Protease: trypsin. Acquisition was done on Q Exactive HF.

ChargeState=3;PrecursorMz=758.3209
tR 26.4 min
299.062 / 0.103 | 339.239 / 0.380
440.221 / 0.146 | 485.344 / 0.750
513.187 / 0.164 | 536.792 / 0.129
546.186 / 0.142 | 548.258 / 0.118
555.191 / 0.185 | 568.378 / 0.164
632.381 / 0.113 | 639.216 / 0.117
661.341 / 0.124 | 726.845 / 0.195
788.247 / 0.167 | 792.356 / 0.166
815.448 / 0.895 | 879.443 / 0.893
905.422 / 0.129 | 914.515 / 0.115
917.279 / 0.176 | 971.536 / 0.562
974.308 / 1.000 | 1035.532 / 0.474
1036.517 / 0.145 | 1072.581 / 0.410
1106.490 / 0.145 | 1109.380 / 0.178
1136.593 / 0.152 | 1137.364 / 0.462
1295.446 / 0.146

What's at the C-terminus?
K = lysine.

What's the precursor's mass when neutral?
2271.941 Da, from (m/z − 1.00728) × 3.

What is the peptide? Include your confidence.
#1 GGTC(cam)HC(cam)DEGYTGVSC(cam)M(ox)PLKK, 99%

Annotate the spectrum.
339.24 internal PLK, 440.22 y(7)²⁺, 485.34 y(4), 513.19 b(5), 568.38 y(5)-CH4SO, 632.38 y(5), 639.22 b(12)-H2O²⁺, 788.25 b(7), 792.36 y(14)-NH3²⁺, 815.45 y(7)-CH4SO, 879.44 y(7), 914.52 y(8)-CH4SO, 917.28 b(8), 971.54 y(9)-CH4SO, 974.31 b(9), 1035.53 y(9), 1072.58 y(10)-CH4SO, 1109.38 a(10), 1136.59 y(10), 1137.36 b(10), 1295.45 b(12)

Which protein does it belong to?
Reelin (DPMN_131701, A0A9D4FR46), residues 2074 to 2093 (not unique: other genes encoding it, 1).

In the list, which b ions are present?
b5, b7, b8, b9, b10 and b12.

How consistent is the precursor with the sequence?
Theoretical m/z 758.3200; mass error +1.2 ppm.

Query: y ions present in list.
y4, y5, y7, y9 and y10.